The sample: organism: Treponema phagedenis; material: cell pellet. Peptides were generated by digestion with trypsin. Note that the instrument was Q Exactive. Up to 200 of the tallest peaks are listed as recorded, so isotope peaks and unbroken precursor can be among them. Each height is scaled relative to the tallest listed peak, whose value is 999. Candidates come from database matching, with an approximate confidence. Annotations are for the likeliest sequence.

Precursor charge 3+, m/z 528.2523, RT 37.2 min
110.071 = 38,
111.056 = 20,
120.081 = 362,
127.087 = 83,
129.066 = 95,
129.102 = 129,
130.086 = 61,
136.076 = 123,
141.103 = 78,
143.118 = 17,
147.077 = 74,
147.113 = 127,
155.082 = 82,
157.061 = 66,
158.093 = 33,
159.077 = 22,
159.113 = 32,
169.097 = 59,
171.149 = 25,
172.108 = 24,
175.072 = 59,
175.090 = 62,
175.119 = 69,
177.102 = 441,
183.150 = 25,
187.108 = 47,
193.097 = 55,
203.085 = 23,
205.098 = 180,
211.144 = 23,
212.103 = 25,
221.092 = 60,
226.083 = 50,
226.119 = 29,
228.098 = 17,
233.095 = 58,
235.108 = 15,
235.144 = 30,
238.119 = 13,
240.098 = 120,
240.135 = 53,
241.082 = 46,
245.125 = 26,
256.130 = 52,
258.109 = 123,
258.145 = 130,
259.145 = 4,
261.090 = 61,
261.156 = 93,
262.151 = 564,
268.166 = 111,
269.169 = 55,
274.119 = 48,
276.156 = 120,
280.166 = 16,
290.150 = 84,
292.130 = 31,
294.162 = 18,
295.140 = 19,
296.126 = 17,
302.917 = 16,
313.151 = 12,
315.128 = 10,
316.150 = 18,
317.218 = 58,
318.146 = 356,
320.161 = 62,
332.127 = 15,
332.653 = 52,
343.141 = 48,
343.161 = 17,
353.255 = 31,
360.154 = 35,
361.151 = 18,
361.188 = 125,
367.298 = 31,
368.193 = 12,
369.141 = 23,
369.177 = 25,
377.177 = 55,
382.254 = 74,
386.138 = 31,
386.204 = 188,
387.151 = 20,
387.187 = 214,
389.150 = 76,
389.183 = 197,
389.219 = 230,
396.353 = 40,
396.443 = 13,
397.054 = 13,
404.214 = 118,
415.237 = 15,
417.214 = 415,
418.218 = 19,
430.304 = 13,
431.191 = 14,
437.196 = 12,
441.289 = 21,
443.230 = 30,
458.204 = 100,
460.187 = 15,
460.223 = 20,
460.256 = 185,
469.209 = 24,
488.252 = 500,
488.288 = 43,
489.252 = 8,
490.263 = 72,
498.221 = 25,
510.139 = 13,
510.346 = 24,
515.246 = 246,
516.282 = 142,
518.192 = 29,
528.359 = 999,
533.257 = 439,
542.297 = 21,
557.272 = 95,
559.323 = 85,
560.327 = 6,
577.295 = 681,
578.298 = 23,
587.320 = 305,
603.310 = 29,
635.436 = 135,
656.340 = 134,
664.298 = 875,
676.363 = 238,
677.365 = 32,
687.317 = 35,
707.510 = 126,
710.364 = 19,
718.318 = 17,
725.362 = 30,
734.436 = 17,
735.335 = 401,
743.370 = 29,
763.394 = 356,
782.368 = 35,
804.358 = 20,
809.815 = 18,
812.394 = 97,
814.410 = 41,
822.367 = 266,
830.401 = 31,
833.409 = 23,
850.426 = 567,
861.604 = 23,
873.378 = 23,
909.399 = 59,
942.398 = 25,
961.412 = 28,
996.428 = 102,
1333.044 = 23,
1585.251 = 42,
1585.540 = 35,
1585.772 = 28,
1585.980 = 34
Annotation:
y_1: 147.113
y_2: 276.156
y_3: 404.214
y_4: 533.257
y_5: 664.298
y_5++: 332.653
y_6: 735.335
y_7: 822.367
y_8: 909.399
y_9: 996.428
b_2: 169.097
b_3: 226.119
b_4: 389.183
b_5: 488.252
b_6: 587.320
y_1-H2O: 129.102
y_1-NH3: 130.086
y_2-H2O: 258.145
y_3-H2O: 386.204
y_3-NH3: 387.187
y_4-H2O: 515.246
y_7-H2O: 804.358
b_7-H2O: 656.340
b_8-H2O: 743.370
b_9-H2O: 830.401
a_2: 141.103
a_4: 361.188
a_5: 460.256
a_6: 559.323
int PGY: 318.146
int GYV: 320.161
int AME: 332.127
int EQE-H2O: 369.141
int EQE: 387.151
int MEQ: 389.150
int PGYV: 417.214
int AMEQ: 460.187
int PGYVV: 516.282
int MEQE: 518.192
int PGYVVS: 603.310
imm Y: 136.076
y_2-H2O 13C: 259.145
int PGYV 13C: 418.218
b_5 13C: 489.252
a_6 13C: 560.327
Likeliest peptide: APGYVVSSSAMEQEK
Estimated probability: 99%
Also possible: nothing close
Modifications: none; Formula: C67H107N17O25S; Mass error: +0.4 ppm; Intensity explained: 43%; Cleavages seen: 13 of 14; Protein: BMP family ABC transporter substrate-binding protein (tpn, A0A0B7GZX0); Position in protein: 260-274; Measured neutral mass: 1581.735 Da; Stretches of unproven order: A1-P2